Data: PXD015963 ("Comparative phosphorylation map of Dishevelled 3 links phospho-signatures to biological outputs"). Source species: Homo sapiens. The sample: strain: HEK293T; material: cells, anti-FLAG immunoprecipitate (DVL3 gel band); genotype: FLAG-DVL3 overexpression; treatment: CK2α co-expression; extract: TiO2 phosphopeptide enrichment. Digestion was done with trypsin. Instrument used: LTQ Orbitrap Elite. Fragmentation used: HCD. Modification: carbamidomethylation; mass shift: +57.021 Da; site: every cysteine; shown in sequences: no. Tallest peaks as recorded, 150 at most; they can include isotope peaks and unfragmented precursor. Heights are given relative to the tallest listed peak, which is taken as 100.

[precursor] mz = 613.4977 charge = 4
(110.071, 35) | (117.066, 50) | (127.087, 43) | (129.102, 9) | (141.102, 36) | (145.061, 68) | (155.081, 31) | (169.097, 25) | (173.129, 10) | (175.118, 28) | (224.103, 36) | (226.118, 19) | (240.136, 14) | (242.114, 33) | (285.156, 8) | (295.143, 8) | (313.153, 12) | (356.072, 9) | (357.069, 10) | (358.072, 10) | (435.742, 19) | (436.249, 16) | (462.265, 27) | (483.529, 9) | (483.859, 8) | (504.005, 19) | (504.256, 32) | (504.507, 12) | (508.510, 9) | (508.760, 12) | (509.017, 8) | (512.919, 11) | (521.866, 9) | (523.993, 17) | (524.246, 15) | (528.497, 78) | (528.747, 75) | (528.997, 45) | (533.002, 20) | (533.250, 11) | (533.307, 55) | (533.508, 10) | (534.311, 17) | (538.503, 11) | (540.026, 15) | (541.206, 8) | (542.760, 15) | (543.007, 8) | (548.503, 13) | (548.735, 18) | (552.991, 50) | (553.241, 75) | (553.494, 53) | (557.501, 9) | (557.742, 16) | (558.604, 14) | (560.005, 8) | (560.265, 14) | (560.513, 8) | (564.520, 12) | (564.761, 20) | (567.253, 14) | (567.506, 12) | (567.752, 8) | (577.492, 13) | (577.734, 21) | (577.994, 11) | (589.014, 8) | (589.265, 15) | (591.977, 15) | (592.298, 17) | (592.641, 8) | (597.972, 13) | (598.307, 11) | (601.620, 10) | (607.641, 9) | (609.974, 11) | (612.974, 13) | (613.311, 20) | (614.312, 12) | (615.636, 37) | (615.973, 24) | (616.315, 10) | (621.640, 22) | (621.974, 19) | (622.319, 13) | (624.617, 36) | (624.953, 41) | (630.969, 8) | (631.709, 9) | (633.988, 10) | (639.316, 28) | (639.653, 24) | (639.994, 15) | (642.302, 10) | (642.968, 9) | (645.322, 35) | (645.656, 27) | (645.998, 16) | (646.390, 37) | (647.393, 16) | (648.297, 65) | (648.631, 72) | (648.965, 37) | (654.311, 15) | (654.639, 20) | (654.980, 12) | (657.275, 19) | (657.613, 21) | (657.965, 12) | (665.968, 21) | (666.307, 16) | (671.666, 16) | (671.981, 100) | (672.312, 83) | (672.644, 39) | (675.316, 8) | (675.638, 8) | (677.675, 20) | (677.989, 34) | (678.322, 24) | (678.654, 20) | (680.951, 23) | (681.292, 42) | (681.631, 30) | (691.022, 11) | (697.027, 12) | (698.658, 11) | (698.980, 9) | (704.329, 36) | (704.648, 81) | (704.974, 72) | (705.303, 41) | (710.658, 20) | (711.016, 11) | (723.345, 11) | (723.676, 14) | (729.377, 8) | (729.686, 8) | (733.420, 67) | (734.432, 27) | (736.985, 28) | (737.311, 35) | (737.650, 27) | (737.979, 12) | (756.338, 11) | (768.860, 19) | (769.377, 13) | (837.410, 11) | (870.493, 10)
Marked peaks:
110.071 → immonium H
117.066 → a2
145.061 → b2
175.118 → y1
224.103 → b3-H2O
226.118 → internal GPA
240.136 → internal PAA
242.114 → b3
285.156 → a4
295.143 → b4-H2O
313.153 → b4
435.742 → y8 2+
462.265 → y4
533.307 → y5
534.311 → y5 isotope
589.014 → prec-H3PO4 4+
589.265 → prec-H3PO4 4+ isotope
646.390 → y6
647.393 → y6 isotope
733.420 → y7
768.860 → y13-H3PO4 2+
870.493 → y8
Putative IDs:
- SGPAAS(+79.97)EHS(+79.97)HRS(+79.97)HHSLASSLR	0.90
Molecular formula: C90H146N35O40P3
Monoisotopic mass: 2449.9679 Da
Explained intensity: 17%
Precursor neutral mass: 2449.962 Da
Order not shown by the fragments: S1-G2, A5-H13, S18-L20